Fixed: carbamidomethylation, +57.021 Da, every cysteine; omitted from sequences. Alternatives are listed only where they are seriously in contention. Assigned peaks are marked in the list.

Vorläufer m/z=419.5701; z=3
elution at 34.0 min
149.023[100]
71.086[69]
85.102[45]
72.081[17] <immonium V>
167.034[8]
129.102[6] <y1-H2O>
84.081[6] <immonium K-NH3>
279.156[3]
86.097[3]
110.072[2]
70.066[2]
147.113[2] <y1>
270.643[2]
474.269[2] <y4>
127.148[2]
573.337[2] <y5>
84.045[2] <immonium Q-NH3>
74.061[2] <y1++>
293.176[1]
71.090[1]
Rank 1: GKDQGVVVNNVK
Assignment confidence: strong, 90%
Calculated monoisotopic mass: 1255.6884 Da
Error: +0.0 ppm
Backbone bonds with an ion: 3 of 11
Taxon: Escherichia coli
Order not fixed by the main ion series: G1-V7, N9-V11

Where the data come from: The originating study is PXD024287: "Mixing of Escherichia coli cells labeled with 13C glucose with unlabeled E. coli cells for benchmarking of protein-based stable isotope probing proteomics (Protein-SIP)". The sample analysed here came from Escherichia coli. The sample: strain: K-12; material: cell pellet; medium: M9 minimal medium with glucose. Protein digestion was performed with trypsin. Instrument: Q Exactive Plus, HCD.